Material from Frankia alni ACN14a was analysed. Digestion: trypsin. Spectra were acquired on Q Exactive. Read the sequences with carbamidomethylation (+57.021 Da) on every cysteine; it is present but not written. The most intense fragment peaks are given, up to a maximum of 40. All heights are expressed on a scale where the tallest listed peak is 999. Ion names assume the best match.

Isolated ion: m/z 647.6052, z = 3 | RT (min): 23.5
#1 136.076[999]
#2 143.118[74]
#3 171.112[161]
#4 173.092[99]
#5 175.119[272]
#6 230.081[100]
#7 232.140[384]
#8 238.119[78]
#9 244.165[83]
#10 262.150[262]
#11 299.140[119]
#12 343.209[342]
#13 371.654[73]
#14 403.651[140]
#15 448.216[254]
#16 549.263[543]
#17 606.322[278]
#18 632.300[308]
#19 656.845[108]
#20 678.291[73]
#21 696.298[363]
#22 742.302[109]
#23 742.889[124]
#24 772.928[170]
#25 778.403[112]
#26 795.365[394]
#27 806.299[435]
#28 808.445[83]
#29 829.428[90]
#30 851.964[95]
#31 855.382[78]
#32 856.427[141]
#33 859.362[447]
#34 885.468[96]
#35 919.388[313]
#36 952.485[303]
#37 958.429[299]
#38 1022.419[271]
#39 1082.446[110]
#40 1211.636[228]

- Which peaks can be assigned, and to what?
  136.076 is imm. Y, 549.263 is y(5), 859.362 is y(7), 806.299 is b(7), 795.365 is y(7)-64, 696.298 is y(6), 919.388 is b(8), 632.300 is y(6)-64, 958.429 is y(8)-64, 175.119 is y(1), 1022.419 is y(8), 262.150 is y(2), 448.216 is y(4), 403.651 is b(7)^2, 1082.446 is b(9), 742.302 is b(7)-64, 855.382 is b(8)-64, 678.291 is y(6)-18

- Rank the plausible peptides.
  M[Oxidation]KDGQDDIYYM[Oxidation]TGESR
Estimated confidence: near certain

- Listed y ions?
  y1, y2, y4, y5, y6, y7 and y8.

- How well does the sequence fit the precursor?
  Theoretical m/z = 647.6049, thus error = +0.5 ppm.